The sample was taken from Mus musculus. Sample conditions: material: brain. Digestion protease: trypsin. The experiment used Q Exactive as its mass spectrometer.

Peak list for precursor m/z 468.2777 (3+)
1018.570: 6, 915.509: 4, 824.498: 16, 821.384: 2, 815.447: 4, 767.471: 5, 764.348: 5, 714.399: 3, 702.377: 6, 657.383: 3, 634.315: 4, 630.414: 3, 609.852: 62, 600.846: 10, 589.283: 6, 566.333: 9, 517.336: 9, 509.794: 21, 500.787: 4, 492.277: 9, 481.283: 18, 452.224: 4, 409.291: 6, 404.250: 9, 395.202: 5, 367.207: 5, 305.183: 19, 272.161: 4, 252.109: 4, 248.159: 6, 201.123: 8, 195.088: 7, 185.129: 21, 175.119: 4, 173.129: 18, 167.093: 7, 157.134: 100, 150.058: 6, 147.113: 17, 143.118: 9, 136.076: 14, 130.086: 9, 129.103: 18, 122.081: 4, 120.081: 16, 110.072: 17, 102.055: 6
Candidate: AISLGHGHILVGTK - almost certain, 99%
Modified residues: none
Elemental formula: C63H107N19O17
Backbone bonds with an ion: 12 of 13
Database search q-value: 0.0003
Protein match: Echinoderm microtubule-associated protein-like 5 (Eml5, Q8BQM8)
Residues: 963-976
Taxon: Mus musculus
Precursor neutral mass: 1401.811 Da
Marked peaks: 110.07 [imm(H)], 129.10 [y1-H2O], 130.09 [y1-NH3], 147.11 [y1], 157.13 [a2], 167.09 [internal-GH-CO], 173.13 [internal-IS-CO], 185.13 [b2], 195.09 [internal-GH], 201.12 [internal-IS], 248.16 [y2], 252.11 [internal-GHG], 272.16 [b3], 305.18 [y3], 395.20 [internal-SLGH], 404.25 [y4], 481.28 [y9++], 500.79 [y10-H2O++], 509.79 [y10++], 517.34 [y5], 566.33 [y11++], 600.85 [y12-H2O++], 609.85 [y12++], 630.41 [y6], 657.38 [y13-H2O++], 767.47 [y7], 824.50 [y8], 1018.57 [y10]